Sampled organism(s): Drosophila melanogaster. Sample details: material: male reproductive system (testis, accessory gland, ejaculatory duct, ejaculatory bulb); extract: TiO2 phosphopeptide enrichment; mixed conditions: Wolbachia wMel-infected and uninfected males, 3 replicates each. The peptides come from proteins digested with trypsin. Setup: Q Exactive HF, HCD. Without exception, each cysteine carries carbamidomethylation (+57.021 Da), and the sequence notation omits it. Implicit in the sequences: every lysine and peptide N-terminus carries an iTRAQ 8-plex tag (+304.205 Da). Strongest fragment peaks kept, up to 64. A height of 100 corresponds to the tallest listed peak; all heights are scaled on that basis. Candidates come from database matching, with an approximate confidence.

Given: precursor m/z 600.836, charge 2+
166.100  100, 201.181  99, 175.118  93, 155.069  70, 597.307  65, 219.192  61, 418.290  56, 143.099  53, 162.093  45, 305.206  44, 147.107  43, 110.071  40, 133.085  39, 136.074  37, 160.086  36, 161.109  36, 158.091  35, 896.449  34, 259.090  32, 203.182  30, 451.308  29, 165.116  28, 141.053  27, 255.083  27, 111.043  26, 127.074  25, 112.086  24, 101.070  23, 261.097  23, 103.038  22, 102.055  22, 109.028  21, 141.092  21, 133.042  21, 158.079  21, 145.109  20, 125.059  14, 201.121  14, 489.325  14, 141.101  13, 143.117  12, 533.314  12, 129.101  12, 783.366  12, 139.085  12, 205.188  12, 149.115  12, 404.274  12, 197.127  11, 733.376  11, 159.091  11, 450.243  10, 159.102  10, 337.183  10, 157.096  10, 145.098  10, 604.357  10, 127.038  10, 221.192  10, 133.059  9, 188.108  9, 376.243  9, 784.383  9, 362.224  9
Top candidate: LADFGFAR, 65%; IADFGFAR, 35%
Measured neutral mass: 1199.657 Da
Peak assignments (top candidate): 112.09 = imm(R-NH3); 158.09 = y1-NH3; 175.12 = y1; 418.29 = b1; 450.24 = y4; 489.33 = b2; 597.31 = y5; 604.36 = b3; 783.37 = y7